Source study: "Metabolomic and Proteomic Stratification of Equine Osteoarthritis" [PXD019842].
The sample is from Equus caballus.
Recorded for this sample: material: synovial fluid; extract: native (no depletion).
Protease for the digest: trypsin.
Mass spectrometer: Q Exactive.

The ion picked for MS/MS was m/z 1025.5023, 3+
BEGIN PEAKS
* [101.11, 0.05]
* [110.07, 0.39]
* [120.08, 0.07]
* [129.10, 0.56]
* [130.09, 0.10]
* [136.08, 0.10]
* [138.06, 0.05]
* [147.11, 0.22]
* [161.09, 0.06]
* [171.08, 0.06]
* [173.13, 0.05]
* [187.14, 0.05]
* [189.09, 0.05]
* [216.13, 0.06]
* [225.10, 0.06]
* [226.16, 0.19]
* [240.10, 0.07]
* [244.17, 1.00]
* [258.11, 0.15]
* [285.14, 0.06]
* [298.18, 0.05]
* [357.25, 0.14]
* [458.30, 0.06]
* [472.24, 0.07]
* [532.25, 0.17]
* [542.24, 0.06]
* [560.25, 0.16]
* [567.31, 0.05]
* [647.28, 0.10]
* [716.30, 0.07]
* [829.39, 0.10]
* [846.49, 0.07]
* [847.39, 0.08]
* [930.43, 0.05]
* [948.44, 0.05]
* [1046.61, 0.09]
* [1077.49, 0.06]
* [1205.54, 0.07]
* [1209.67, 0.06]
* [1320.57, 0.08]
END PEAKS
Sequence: TSSFHSSLTEQDSKDNTYSLSSTLTLPK
How sure: 0.99
Lower-ranked matches: n/a
Bond coverage: 15 of 27
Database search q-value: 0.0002
Measured neutral mass: 3073.485 Da
Stretches of unproven order: T1-S2, S3-H5, S7-L8, S13-T17, S19-L20, S21-L24
Explained peaks:
  147.11 y1
  244.17 y2
  357.25 y3
  458.30 y4
  846.49 y8
  1046.61 y10
  1209.67 y11
  189.09 b2
  560.25 b5
  647.28 b6
  847.39 b8
  948.44 b9
  1077.49 b10
  1205.54 b11
  1320.57 b12
  129.10 y1-H2O
  130.09 y1-NH3
  226.16 y2-H2O
  171.08 b2-H2O
  258.11 b3-H2O
  542.24 b5-H2O
  716.30 b7-H2O
  829.39 b8-H2O
  930.43 b9-H2O
  161.09 a2
  532.25 a5
  216.13 int SK
  225.10 int HS
  285.14 int FH
  472.24 int LTEQ
  101.11 K immonium
  110.07 H immonium
  120.08 F immonium
  136.08 Y immonium